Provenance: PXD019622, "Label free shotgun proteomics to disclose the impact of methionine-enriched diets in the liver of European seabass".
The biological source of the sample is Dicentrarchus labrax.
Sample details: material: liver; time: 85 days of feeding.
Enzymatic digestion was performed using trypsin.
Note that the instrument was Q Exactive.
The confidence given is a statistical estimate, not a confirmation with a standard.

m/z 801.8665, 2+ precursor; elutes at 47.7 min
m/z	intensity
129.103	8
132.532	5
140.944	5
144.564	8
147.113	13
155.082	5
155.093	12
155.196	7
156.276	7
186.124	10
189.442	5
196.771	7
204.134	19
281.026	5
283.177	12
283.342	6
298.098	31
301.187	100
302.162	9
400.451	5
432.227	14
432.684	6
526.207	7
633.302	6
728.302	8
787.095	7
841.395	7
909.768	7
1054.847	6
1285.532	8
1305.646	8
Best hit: HC[+57.0215]LDTTLENSMPGK (confidence 0.99)
Molecular formula: C65H107N19O24S2
Monoisotopic mass: 1601.7178 Da
Precursor error: +0.4 ppm
Cleavages seen: 9 of 13
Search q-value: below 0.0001
Measured neutral mass: 1601.718 Da
Fragment matches: 147.11 is y1, 204.13 is y2, 301.19 is y3, 432.23 is y4, 633.30 is y6, 1305.65 is y12, 298.10 is b2, 526.21 is b4, 728.30 is b6, 841.40 is b7, 129.10 is y1-H2O, 186.12 is y2-H2O, 283.18 is y3-H2O, 1285.53 is b11-NH3, 155.08 is internal PG